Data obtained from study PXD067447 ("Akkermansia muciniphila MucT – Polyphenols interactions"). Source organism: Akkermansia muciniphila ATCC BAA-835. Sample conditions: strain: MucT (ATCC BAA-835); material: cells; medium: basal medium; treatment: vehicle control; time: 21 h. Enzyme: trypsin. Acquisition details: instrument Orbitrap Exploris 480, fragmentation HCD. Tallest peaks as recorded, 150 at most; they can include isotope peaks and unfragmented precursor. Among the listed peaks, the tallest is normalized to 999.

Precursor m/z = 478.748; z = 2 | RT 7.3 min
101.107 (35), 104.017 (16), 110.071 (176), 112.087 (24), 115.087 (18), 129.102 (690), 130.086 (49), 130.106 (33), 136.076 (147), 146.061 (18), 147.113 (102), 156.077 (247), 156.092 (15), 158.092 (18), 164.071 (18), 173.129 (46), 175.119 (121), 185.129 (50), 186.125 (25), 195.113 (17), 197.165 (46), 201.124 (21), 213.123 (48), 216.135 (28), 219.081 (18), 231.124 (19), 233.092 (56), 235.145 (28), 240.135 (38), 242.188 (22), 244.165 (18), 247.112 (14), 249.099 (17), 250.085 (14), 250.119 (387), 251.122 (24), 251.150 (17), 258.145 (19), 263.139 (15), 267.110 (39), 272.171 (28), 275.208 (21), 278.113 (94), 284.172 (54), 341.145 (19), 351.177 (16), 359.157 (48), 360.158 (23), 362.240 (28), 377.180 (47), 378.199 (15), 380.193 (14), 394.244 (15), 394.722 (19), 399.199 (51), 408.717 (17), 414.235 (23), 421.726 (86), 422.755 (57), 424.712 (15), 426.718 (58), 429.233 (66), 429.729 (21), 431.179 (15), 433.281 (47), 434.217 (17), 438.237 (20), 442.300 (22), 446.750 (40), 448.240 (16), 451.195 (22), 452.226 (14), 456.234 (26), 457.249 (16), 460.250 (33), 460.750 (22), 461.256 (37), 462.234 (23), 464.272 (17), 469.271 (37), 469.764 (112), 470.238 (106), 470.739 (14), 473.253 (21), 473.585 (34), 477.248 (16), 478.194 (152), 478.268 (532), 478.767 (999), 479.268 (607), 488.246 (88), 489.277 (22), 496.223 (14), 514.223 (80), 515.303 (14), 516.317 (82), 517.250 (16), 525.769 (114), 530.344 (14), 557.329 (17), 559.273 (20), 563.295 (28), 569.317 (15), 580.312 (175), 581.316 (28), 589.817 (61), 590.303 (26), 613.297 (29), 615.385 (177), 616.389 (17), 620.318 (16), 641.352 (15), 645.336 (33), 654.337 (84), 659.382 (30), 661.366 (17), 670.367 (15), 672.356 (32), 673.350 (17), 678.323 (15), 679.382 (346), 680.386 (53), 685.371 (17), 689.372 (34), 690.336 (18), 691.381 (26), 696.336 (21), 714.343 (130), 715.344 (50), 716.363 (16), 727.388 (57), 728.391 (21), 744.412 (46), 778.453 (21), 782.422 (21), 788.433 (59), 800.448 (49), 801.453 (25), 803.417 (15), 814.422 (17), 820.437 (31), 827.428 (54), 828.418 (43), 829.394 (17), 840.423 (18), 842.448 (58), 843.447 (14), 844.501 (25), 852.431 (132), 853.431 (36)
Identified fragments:
147.113 y1
275.208 y2
362.240 y3
433.281 y4
580.312 y5
679.382 y6
842.448 y7
421.726 y7(2+)
278.113 b2
377.180 b3
129.102 y1-18
130.086 y1-17
516.317 y5-64
615.385 y6-64
661.366 y6-18
250.119 a2
446.750 parent-64(2+)
470.238 parent-17(2+)
101.107 immonium K
136.076 immonium Y
130.106 y1-18 isotope
251.122 a2 isotope
470.739 parent-17(2+) isotope
581.316 y5 isotope
616.389 y6-64 isotope
680.386 y6 isotope
843.447 y7 isotope
Possible identities:
1. NYVM[+15.9949]ASKK 0.99
Formula: C41H69N11O13S
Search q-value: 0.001
Measured neutral mass: 955.481 Da
Order taken from the database: none